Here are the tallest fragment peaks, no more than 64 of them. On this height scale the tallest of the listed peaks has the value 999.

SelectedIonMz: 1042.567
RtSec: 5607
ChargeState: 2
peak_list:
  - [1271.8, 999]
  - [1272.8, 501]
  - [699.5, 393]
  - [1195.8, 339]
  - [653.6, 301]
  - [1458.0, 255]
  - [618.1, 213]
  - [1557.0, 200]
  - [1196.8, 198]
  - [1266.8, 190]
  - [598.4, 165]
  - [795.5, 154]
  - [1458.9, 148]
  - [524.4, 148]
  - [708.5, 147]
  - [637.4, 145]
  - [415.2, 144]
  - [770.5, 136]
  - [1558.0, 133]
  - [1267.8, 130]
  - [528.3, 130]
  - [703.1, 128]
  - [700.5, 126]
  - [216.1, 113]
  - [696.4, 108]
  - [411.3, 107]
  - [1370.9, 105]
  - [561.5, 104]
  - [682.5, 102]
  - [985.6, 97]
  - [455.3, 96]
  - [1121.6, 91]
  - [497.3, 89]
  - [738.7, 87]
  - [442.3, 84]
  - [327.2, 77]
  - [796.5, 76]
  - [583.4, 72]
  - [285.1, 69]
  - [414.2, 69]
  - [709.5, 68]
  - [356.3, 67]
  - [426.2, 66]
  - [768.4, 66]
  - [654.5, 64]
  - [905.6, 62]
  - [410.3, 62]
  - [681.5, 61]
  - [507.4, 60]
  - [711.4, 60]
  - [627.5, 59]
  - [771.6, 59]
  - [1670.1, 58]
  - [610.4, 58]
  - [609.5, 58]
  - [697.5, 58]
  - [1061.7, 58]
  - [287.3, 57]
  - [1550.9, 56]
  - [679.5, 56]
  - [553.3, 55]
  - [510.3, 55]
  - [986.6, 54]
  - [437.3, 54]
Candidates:
1. NTAQIVSVPLGVVC(+57.02)GFPVAR (0.99)
PTMs: carbamidomethylation on C14
Calculated monoisotopic mass: 2083.1248 Da
Explained intensity: 44%
Bond coverage: 11 of 19
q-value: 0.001
Taxon: Toxoplasma gondii
Measured neutral mass: 2083.119 Da
Matched peaks: y4 (442.3) | y8 (905.6) | y10 (1061.7) | y12 (1271.8) | y13 (1370.9) | y14 (1458.0) | y15 (1557.0) | y16 (1670.1) | y19++ (985.6) | b2 (216.1) | b3 (287.3) | b4 (415.2) | b5 (528.3) | b6 (627.5) | y3-H2O (327.2) | b5-H2O (510.3) | b6-H2O (609.5) | b6-NH3 (610.4) | b7-H2O (696.4) | b8-H2O (795.5) | y12 isotope (1272.8) | y14 isotope (1458.9) | y15 isotope (1558.0)

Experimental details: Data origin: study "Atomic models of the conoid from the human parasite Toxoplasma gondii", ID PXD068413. The sample is from Toxoplasma gondii. Protein cleavage by trypsin. Spectrometer: Orbitrap Eclipse. Fragment tolerance: 0.5 m/z.